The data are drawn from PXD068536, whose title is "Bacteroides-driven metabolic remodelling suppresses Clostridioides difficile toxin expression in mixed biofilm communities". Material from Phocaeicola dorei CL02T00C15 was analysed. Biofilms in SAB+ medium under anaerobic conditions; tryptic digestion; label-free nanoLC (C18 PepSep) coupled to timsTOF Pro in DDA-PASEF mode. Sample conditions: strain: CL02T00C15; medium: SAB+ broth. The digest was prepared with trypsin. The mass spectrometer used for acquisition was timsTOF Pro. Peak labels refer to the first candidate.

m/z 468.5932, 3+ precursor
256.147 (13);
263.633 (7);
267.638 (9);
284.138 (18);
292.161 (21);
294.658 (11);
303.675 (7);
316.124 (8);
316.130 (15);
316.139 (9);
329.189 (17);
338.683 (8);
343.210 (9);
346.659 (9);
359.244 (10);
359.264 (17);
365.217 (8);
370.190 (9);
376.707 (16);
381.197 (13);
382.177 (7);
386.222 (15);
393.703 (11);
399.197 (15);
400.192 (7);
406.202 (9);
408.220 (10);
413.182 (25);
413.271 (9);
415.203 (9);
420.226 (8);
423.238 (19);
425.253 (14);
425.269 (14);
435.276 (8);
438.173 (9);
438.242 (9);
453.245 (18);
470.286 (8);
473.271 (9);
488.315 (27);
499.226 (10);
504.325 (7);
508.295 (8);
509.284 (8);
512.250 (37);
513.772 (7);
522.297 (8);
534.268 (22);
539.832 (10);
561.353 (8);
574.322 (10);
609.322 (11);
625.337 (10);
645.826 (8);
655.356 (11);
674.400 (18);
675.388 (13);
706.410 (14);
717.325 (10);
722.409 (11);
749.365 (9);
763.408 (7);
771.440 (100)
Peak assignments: 359.264 -> y3 +VIK, 488.315 -> y4 +E, 674.400 -> y5 +W, 771.440 -> y6 +P, 386.222 -> y6²⁺, 292.161 -> b2 +YK, 406.202 -> b3 +N, 534.268 -> b4 +Q, 267.638 -> b4²⁺, 329.189 -> y5-NH3²⁺, 413.182 -> PWE internal, 512.250 -> VPWE internal, 625.337 -> PWEVI internal
Possible identities:
- YKNQVPWEVIK | 0.99
Mods: none
Precursor mass error: -2.2 ppm
Intensity explained: 38%
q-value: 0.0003
Precursor neutral mass: 1402.758 Da
Order not shown by the fragments: Y1-K2, V9-K11